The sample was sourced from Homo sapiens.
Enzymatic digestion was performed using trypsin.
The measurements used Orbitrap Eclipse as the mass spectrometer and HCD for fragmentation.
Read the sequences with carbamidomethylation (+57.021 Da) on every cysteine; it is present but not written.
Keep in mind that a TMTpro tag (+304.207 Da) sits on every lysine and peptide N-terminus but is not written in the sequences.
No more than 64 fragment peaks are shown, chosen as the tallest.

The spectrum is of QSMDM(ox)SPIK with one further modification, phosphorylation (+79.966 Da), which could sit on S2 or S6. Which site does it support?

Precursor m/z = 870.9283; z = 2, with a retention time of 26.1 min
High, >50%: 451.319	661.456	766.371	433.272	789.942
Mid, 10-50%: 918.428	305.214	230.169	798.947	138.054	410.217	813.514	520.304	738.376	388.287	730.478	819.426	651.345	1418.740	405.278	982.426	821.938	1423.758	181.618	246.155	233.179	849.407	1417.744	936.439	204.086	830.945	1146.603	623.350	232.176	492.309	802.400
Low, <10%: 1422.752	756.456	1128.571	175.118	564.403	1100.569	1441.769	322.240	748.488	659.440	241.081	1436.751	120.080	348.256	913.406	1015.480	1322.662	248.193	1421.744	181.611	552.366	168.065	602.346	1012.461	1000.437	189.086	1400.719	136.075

The modified residue is S6: QSMDM(ox)S(ph)PIK. S6 fits b2 at 520.304, b3 at 651.345 and b4 at 766.371; the alternative, S2, fails to.

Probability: 99%
Marked peaks: 305.214 is tag ion, 405.278 is a1, 433.272 is b1, 451.319 is y1, 492.309 is a2, 520.304 is b2, 564.403 is y2, 623.350 is a3, 651.345 is b3, 661.456 is y3, 730.478 is y4-H3PO4, 738.376 is a4, 766.371 is b4, 821.938 is parent-H3PO4++, 849.407 is b5-CH4SO, 913.406 is b5, 982.426 is b6-H3PO4